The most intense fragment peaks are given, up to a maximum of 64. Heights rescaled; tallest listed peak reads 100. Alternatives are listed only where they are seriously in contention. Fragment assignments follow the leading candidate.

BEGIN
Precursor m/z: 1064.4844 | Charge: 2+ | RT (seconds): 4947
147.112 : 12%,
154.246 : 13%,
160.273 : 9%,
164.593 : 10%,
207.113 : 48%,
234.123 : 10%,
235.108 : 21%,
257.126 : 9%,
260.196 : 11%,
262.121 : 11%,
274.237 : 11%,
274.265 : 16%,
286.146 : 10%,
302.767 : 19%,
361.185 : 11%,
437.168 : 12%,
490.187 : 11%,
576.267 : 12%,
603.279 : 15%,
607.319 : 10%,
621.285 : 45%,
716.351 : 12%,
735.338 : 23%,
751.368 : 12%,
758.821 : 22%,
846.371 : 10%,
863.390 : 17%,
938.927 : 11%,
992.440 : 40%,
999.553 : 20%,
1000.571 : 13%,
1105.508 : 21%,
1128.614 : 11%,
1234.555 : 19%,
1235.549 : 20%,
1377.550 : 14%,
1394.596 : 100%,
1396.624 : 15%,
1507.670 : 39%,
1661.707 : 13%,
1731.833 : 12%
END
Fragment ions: 147.112: y1, 260.196: y2, 735.338: y6, 863.390: y7, 992.440: y8, 1105.508: y9, 1234.555: y10, 1394.596: y11, 235.108: b2, 621.285: b6, 1507.670: b13, 846.371: y7-NH3, 1377.550: y11-NH3, 938.927: y16-NH3^2, 490.187: b5-H2O, 603.279: b6-H2O, 716.351: b7-H2O, 207.113: a2, 437.168: internal YGTD, 1235.549: y10 isotope
Best match: AYGTDLLC[+57.0215]ELEQNMDDLK (prob. 99%)
Theoretical neutral mass: 2126.9500 Da
Matched intensity: 65%
Bond coverage: 11 of 17
From protein: Zinc finger MYND domain-containing protein 10 homolog (Zmynd10, Q9VU41)
Neutral mass: 2126.954 Da
Order not shown by the fragments: A1-Y2, G3-L6, M14-D16

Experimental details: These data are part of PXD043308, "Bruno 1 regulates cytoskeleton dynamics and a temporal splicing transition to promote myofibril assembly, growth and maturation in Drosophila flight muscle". The sample comes from Drosophila melanogaster. Experimental condition: material: flight muscle. Protease for the digest: trypsin. Instrument: Q Exactive HF, HCD.